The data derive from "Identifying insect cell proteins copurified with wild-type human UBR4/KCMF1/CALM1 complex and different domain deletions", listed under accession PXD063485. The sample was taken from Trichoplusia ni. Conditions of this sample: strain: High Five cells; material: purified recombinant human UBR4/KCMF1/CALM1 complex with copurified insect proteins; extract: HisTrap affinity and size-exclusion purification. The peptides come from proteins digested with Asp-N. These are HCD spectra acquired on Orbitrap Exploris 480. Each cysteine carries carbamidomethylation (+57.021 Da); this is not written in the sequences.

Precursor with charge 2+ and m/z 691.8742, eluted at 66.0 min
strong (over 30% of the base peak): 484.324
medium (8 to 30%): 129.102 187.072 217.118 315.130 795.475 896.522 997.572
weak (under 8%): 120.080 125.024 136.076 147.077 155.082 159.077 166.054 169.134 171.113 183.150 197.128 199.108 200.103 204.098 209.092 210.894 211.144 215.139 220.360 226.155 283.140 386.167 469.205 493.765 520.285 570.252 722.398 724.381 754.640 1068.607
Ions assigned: 484.324: y_4, 795.475: y_7 +PVD, 896.522: y_8 +T, 997.572: y_9 +T, 1068.607: y_10 +A, 187.072: b_2 +DA, 315.130: b_3 +Q, 386.167: b_4 +A, 469.205: b_5-H2O, 570.252: b_6-H2O, 159.077: a_2, 169.134: internal PV-CO, 171.113: internal TP-CO, 197.128: internal PV, 199.108: internal TP, 200.103: internal AQ
Top candidate: DAQATTPVDPRVL (probable, 90%)
PTMs: none
Molecular formula: C59H99N17O21
Theoretical neutral mass: 1381.7201 Da
Error: +9.9 ppm
Explained intensity: 66%
Protein match: cysteine desulfurase (LOC113493504, A0A7E5VG99)
Position in protein: 61-73
Species: Trichoplusia ni